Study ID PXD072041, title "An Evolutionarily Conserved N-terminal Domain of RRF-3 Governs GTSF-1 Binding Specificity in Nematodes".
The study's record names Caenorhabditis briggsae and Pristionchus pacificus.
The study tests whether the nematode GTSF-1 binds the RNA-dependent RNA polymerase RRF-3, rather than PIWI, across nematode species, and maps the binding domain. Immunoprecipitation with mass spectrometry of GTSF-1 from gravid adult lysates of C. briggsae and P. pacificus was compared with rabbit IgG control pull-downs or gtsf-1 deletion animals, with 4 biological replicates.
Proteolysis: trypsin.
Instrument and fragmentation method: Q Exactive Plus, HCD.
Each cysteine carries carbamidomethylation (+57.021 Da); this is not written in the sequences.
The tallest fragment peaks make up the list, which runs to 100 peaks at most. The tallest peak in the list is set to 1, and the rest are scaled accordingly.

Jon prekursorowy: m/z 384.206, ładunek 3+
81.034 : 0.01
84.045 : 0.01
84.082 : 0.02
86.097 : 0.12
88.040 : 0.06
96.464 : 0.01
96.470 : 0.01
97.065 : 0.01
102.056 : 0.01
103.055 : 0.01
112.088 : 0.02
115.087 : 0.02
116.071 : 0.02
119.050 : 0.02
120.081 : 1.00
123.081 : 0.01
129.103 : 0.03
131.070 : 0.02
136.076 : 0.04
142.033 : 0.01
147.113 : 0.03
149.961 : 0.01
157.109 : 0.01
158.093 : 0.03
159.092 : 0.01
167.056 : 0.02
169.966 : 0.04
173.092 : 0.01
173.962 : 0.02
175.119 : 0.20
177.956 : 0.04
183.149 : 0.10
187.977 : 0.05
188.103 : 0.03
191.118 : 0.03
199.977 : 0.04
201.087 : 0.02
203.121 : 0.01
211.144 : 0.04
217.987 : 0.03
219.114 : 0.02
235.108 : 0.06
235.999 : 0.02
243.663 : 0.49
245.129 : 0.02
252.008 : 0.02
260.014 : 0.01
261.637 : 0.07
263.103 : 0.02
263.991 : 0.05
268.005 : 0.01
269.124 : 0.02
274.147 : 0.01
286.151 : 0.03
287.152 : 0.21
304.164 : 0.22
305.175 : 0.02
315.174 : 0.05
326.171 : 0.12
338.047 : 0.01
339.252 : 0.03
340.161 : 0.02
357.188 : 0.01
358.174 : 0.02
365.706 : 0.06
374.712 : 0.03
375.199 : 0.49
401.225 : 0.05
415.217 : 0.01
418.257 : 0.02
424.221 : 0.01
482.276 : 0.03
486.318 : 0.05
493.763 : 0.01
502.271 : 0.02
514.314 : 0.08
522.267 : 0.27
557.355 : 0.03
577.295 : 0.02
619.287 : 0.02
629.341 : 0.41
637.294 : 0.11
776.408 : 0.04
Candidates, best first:
1) FRPIDFAER [99%]
Bond coverage: 7 of 8
Observed mass: 1149.596 Da
Fragment assignments:
ion	m/z
E-H2O immonium	84.045
L/I immonium	86.097
D immonium	88.040
E immonium	102.056
R-NH3 immonium	112.088
F immonium	120.081
y1-H2O	157.109
y1-NH3	158.093
AE-CO internal	173.092
y1	175.119
PI-CO internal	183.149
y3++	188.103
FA-CO internal	191.118
AE internal	201.087
PI internal	211.144
FA internal	219.114
DF-CO internal	235.108
y4++	261.637
DF internal	263.103
y2-H2O	286.151
b2-NH3	287.152
y2	304.164
b5++	315.174
PID internal	326.171
y3-H2O	357.188
y3-NH3	358.174
y3	375.199
b3	401.225
b7-H2O++	415.217
RPID internal	482.276
a4	486.318
y8++	502.271
b4	514.314
y4	522.267
y5-H2O	619.287
b5	629.341
y5	637.294
b6	776.408